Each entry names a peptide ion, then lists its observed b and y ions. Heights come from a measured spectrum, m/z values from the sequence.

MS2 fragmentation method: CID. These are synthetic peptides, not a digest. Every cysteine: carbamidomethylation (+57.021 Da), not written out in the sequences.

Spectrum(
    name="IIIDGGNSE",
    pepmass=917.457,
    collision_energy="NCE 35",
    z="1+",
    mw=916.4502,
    peak_list=[(340.259,10,"b3"),(349.135,30,"y3"),(406.157,20,"y4"),(455.286,160,"b4"),(463.178,230,"y5"),(512.308,70,"b5"),(569.329,150,"b6"),(578.205,689,"y6"),(683.372,509,"b7"),(691.289,999,"y7"),(770.404,679,"b8"),(804.373,40,"y8")]
)

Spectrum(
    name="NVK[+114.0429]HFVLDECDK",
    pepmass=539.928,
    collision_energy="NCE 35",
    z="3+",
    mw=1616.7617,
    peak_list=[(214.119,60,"b2"),(333.624,10,"y5^2"),(370.696,20,"b5^2"),(390.166,70,"y6^2"),(420.230,160,"b6^2"),(422.170,40,"y3"),(439.700,30,"y7^2"),(476.772,230,"b7^2"),(534.285,90,"b8^2"),(551.213,70,"y4"),(581.763,40,"y9^2"),(593.315,40,"b4"),(598.807,20,"b9^2"),(666.240,220,"y5"),(678.822,30,"b10^2"),(702.832,999,"y10^2"),(736.335,70,"b11^2"),(740.384,30,"b5"),(752.367,60,"y11^2"),(779.324,360,"y6"),(839.452,40,"b6"),(878.392,30,"y7"),(1025.461,10,"y8")]
)

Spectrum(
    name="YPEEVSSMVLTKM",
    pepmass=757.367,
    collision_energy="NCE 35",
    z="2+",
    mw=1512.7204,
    peak_list=[(261.123,90,"b2"),(278.153,180,"y2"),(361.701,20,"y6^2"),(379.201,210,"y3"),(390.166,80,"b3"),(405.217,10,"y7^2"),(492.285,330,"y4"),(519.209,180,"b4"),(591.353,210,"y5"),(618.277,310,"b5"),(627.309,40,"y11^2"),(675.836,999,"y12^2"),(682.842,60,"b12^2"),(705.309,80,"b6"),(722.394,100,"y6"),(792.341,30,"b7"),(809.426,210,"y7"),(896.458,799,"y8"),(923.382,130,"b8"),(995.526,480,"y9"),(1022.450,330,"b9"),(1124.569,330,"y10"),(1135.534,350,"b10"),(1236.582,240,"b11"),(1253.612,390,"y11"),(1350.664,50,"y12"),(1364.677,30,"b12")]
)

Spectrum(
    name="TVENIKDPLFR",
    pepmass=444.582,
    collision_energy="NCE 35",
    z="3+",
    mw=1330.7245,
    peak_list=[(175.119,20,"y1"),(201.123,220,"b2"),(266.666,210,"y4^2"),(322.187,70,"y2"),(324.179,30,"y5^2"),(330.166,50,"b3"),(343.198,50,"b6^2"),(388.227,20,"y6^2"),(400.711,160,"b7^2"),(435.271,130,"y3"),(501.790,100,"y8^2"),(505.779,20,"b9^2"),(532.324,270,"y4"),(557.293,999,"b5"),(566.311,719,"y9^2"),(615.846,20,"y10^2"),(647.351,80,"y5"),(685.388,10,"b6"),(800.415,50,"b7")]
)

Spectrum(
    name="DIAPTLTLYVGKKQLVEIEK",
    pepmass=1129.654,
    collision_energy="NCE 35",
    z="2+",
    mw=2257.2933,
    peak_list=[(389.239,39,"y3"),(498.256,39,"b5"),(518.282,118,"y4"),(611.340,26,"b6"),(617.350,92,"y5"),(636.864,13,"b12^2"),(712.388,53,"b7"),(730.435,79,"y6"),(821.482,26,"b15^2"),(824.488,53,"y14^2"),(825.472,53,"b8"),(858.493,92,"y7"),(871.017,39,"b16^2"),(881.030,53,"y15^2"),(935.538,39,"b17^2"),(980.080,999,"y17^2"),(986.588,237,"y8"),(988.535,79,"b9"),(992.080,79,"b18^2"),(1015.598,394,"y18^2"),(1056.601,197,"b19^2"),(1072.141,408,"y19^2"),(1087.603,145,"b10"),(1114.683,105,"y9"),(1144.625,26,"b11"),(1171.704,526,"y10"),(1270.773,315,"y11"),(1272.720,26,"b12"),(1400.815,131,"b13"),(1433.836,408,"y12"),(1528.873,53,"b14"),(1546.920,184,"y13"),(1641.957,79,"b15"),(1647.968,210,"y14"),(1741.026,158,"b16"),(1862.100,13,"y16"),(1870.068,79,"b17"),(1959.152,53,"y17"),(1983.152,13,"b18")]
)

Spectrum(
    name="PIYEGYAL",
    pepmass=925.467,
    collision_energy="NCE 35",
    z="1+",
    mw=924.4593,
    peak_list=[(374.207,70,"b3"),(503.250,180,"b4"),(552.266,50,"y5"),(560.271,130,"b5"),(715.330,160,"y6"),(723.335,829,"b6"),(794.372,999,"b7")]
)

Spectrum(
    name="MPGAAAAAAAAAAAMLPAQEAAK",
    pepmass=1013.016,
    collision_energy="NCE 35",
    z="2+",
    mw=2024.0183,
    peak_list=[(418.230,30,"y4"),(428.196,10,"b5"),(499.233,20,"b6"),(546.288,20,"y5"),(570.270,40,"b7"),(586.311,10,"y12^2"),(617.325,20,"y6"),(641.308,50,"b8"),(712.345,70,"b9"),(714.378,999,"y7"),(783.382,120,"b10"),(827.462,450,"y8"),(834.941,20,"y19^2"),(854.419,200,"b11"),(870.459,20,"y20^2"),(898.970,80,"y21^2"),(925.456,230,"b12"),(947.496,20,"y22^2"),(958.503,430,"y9"),(996.493,290,"b13"),(1029.540,420,"y10"),(1067.530,310,"b14"),(1100.577,360,"y11"),(1171.614,480,"y12"),(1198.571,290,"b15"),(1242.651,200,"y13"),(1311.655,639,"b16"),(1313.688,160,"y14"),(1384.725,120,"y15"),(1455.762,70,"y16"),(1526.800,40,"y17"),(1597.837,20,"y18"),(1607.803,20,"b19"),(1736.846,20,"b20"),(1807.883,20,"b21")]
)

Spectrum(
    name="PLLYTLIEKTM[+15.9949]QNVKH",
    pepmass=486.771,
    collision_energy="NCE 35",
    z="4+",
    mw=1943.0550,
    peak_list=[(156.077,70,"y1"),(192.124,20,"y3^2"),(211.144,140,"b2"),(249.145,90,"y4^2"),(284.172,20,"y2"),(324.228,70,"b3"),(334.511,40,"y8^3"),(377.526,20,"y9^3"),(383.240,30,"y3"),(415.220,420,"y10^3"),(437.216,40,"y7^2"),(452.915,140,"y11^3"),(497.283,20,"y4"),(501.263,130,"y8^2"),(540.952,230,"y13^3"),(565.785,649,"y9^2"),(578.647,999,"y14^3"),(586.850,30,"b10^2"),(588.339,260,"b5"),(597.002,20,"b15^3"),(616.341,260,"y15^3"),(622.327,989,"y10^2"),(660.368,20,"b11^2"),(678.869,280,"y11^2"),(701.423,230,"b6"),(724.397,10,"b12^2"),(729.393,410,"y12^2"),(772.377,10,"y6"),(781.418,20,"b13^2"),(810.924,170,"y13^2"),(814.507,20,"b7"),(830.953,20,"b14^2"),(873.425,10,"y7"),(943.550,10,"b8")]
)

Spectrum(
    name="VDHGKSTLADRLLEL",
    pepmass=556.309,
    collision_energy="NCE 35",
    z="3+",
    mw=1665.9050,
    peak_list=[(215.103,20,"b2"),(261.145,30,"y2"),(352.162,40,"b3"),(363.182,10,"b7^2"),(374.229,10,"y3"),(409.183,10,"b4"),(419.725,120,"b8^2"),(455.243,60,"b9^2"),(471.785,20,"y8^2"),(487.313,10,"y4"),(512.757,619,"b10^2"),(537.278,120,"b5"),(590.807,40,"b11^2"),(624.310,10,"b6"),(643.414,30,"y5"),(647.349,60,"b12^2"),(658.383,40,"y12^2"),(703.891,559,"b13^2"),(725.358,10,"b7"),(726.912,150,"y13^2"),(758.441,90,"y6"),(768.412,999,"b14^2"),(784.426,20,"y14^2"),(829.478,130,"y7"),(838.442,20,"b8"),(942.562,20,"y8")]
)

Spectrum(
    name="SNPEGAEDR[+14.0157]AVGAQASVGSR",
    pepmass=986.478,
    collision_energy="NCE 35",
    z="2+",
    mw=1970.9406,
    peak_list=[(319.172,30,"y3"),(418.241,20,"y4"),(485.199,20,"b5"),(505.273,60,"y5"),(521.233,10,"b10^2"),(570.768,30,"b11^2"),(576.310,80,"y6"),(586.828,959,"y12^2"),(599.278,50,"b12^2"),(644.342,310,"y13^2"),(704.369,80,"y7"),(734.345,20,"b15^2"),(744.382,30,"y15^2"),(772.892,999,"y16^2"),(775.406,80,"y8"),(800.306,60,"b8"),(832.427,360,"y9"),(837.414,20,"y17^2"),(855.906,30,"b18^2"),(885.940,210,"y18^2"),(899.422,10,"b19^2"),(931.496,280,"y10"),(942.962,90,"y19^2"),(970.422,50,"b9"),(1002.533,330,"y11"),(1041.460,40,"b10"),(1140.528,100,"b11"),(1172.649,40,"y12"),(1197.549,40,"b12"),(1268.587,50,"b13"),(1287.676,20,"y13"),(1396.645,60,"b14"),(1467.682,90,"b15"),(1554.714,30,"b16"),(1653.783,20,"b17"),(1710.804,40,"b18"),(1797.836,40,"b19")]
)

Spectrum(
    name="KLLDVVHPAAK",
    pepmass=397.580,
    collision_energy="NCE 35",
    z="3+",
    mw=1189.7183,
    peak_list=[(147.113,61,"y1"),(193.624,76,"y4^2"),(218.150,30,"y2"),(242.186,30,"b2"),(262.153,242,"y5^2"),(289.187,45,"y3"),(311.687,61,"y6^2"),(361.221,484,"y7^2"),(386.240,999,"y4"),(403.250,91,"b7^2"),(418.735,151,"y8^2"),(470.297,197,"b4"),(475.277,469,"y9^2"),(487.295,106,"b9^2"),(522.814,212,"b10^2"),(523.299,560,"y5"),(531.819,651,"y10^2"),(569.366,106,"b5"),(622.367,121,"y6"),(668.434,182,"b6"),(721.436,45,"y7"),(805.493,30,"b7"),(836.462,106,"y8")]
)

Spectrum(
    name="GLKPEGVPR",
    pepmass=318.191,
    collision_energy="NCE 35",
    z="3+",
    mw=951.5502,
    peak_list=[(136.589,70,"y2^2"),(171.113,140,"b2"),(175.119,50,"y1"),(186.124,10,"y3^2"),(214.634,30,"y4^2"),(263.155,60,"b5^2"),(272.172,969,"y2"),(291.666,30,"b6^2"),(299.208,110,"b3"),(327.682,589,"y6^2"),(341.200,180,"b7^2"),(371.240,30,"y3"),(391.730,999,"y7^2"),(396.261,20,"b4"),(428.262,80,"y4"),(448.272,20,"y8^2"),(525.303,30,"b5"),(582.325,240,"b6")]
)

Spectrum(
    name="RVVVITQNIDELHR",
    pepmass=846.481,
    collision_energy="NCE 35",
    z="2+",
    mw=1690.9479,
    peak_list=[(312.178,10,"y2"),(355.245,30,"b3"),(425.262,150,"y3"),(454.314,50,"b4"),(455.777,30,"b8^2"),(512.319,30,"b9^2"),(512.762,20,"y8^2"),(554.305,689,"y4"),(563.286,30,"y9^2"),(567.398,50,"b5"),(569.833,50,"b10^2"),(619.828,40,"y10^2"),(634.354,40,"b11^2"),(668.445,40,"b6"),(669.331,110,"y5"),(690.896,30,"b12^2"),(718.896,150,"y12^2"),(759.425,110,"b13^2"),(768.431,80,"y13^2"),(782.416,200,"y6"),(796.504,60,"b7"),(896.458,30,"y7"),(910.547,40,"b8"),(1023.631,10,"b9"),(1024.517,20,"y8"),(1125.565,120,"y9"),(1138.658,999,"b10"),(1238.649,40,"y10"),(1267.700,190,"b11"),(1337.717,60,"y11"),(1380.785,130,"b12"),(1436.786,50,"y12"),(1517.844,230,"b13"),(1535.854,90,"y13")]
)

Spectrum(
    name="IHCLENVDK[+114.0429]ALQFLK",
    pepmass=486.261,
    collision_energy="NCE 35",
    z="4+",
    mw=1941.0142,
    peak_list=[(147.113,20,"y1"),(204.136,20,"y3^2"),(251.150,30,"b2"),(260.197,40,"y2"),(268.166,50,"y4^2"),(324.708,80,"y5^2"),(327.157,280,"b5^2"),(360.226,30,"y6^2"),(384.179,210,"b6^2"),(392.564,50,"y9^3"),(407.265,320,"y3"),(408.533,110,"b9^3"),(411.181,170,"b3"),(430.579,150,"y10^3"),(432.212,140,"b10^3"),(433.713,310,"b7^2"),(469.906,310,"b11^3"),(473.593,30,"y11^3"),(481.295,10,"y7^2"),(491.227,20,"b8^2"),(512.593,90,"b12^3"),(524.265,140,"b4"),(535.324,549,"y4"),(538.809,999,"y8^2"),(561.615,40,"b13^3"),(564.631,50,"y13^3"),(588.343,290,"y9^2"),(599.310,60,"b14^3"),(610.317,20,"y14^3"),(612.296,60,"b9^2"),(645.364,819,"y10^2"),(647.814,280,"b10^2"),(648.408,519,"y5"),(653.308,110,"b5"),(704.356,180,"b11^2"),(709.886,40,"y11^2"),(719.445,50,"y6"),(767.350,100,"b6"),(768.385,100,"b12^2"),(841.920,40,"b13^2"),(866.419,10,"b7"),(981.446,10,"b8")]
)